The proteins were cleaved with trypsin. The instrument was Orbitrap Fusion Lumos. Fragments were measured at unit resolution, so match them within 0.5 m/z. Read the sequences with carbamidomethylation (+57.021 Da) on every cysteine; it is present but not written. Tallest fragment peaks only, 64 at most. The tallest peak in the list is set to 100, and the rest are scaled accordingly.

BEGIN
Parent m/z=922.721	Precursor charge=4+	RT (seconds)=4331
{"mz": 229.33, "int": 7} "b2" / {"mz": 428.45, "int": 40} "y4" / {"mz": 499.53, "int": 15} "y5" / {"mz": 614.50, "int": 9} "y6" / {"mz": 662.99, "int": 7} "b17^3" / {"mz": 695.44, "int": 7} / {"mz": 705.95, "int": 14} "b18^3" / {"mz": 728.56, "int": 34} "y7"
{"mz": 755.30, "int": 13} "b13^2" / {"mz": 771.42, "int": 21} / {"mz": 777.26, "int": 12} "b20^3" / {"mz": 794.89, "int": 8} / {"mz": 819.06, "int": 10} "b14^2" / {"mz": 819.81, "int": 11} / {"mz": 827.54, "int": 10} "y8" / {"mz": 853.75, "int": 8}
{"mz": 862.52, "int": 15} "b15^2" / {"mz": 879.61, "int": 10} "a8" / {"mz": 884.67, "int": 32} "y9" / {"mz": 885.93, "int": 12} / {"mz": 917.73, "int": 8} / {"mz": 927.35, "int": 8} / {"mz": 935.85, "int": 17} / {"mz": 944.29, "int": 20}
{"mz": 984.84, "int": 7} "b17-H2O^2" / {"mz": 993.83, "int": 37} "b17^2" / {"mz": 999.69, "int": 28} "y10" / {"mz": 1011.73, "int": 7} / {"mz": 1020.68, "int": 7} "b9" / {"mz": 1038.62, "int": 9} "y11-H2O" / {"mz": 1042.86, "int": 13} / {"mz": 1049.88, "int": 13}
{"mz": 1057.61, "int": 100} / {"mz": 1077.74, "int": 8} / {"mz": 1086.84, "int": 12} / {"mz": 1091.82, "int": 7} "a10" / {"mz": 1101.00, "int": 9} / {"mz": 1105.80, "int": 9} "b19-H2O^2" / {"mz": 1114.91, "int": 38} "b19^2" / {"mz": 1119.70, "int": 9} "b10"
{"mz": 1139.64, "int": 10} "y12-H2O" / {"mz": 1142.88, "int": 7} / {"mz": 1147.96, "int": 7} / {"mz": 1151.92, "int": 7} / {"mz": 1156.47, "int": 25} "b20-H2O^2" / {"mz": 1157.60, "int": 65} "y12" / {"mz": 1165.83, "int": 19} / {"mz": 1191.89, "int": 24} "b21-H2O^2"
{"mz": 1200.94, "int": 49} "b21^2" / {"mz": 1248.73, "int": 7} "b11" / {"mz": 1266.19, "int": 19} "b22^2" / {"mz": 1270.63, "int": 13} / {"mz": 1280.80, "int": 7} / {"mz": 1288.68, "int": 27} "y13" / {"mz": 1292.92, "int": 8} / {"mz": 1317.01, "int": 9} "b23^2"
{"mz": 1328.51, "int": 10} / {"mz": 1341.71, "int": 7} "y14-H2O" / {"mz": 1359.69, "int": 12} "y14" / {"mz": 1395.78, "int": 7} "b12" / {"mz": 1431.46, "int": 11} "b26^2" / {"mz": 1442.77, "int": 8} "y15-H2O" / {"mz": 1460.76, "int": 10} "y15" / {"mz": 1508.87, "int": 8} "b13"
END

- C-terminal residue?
  K, that is, lysine.

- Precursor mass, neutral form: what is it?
  3686.855 Da, obtained as 4 × (m/z − 1.00728).

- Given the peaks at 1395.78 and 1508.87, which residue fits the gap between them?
  Gap: 113.09 | Match: leucine or isoleucine (L/I) | Residue mass: 113.08

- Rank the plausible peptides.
  VEPTHKSKIVEFLQSFDEITAMTGDGVNDAPALK - 99%